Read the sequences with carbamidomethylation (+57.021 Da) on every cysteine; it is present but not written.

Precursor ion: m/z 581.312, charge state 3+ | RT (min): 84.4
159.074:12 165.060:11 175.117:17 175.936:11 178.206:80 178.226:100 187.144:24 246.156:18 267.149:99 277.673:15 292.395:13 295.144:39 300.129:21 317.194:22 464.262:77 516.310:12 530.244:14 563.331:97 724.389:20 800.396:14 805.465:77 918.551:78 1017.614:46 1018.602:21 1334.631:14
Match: FFMGNQVLK[+114.0429]VFAAR (high, 99%)
Molecular formula: C81H124N22O19S
Backbone bonds with an ion: 9 of 13
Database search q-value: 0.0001
Protein match: X-ray repair cross-complementing protein 5 (XRCC5, P13010)
Protein positions: 355-368
Species: Homo sapiens
Residues the ladder does not order: M3-Q6
Ion assignments:
ion	m/z
y1	175.117
y2	246.156
y3	317.194
y4	464.262
y5	563.331
y6	805.465
y7	918.551
y8	1017.614
y12^2	724.389
b2	295.144
a2	267.149
GNQ internal	300.129

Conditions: The origin of the sample is Homo sapiens. Sample details: strain: HEK293T; material: cells; genotype: mysterin RING finger and RZ finger mutant (H4014N/H4509A) overexpression; extract: K-ε-GG ubiquitin remnant peptide enrichment. Cleaved with trypsin. Instrument: Orbitrap Fusion Lumos; fragmentation: HCD.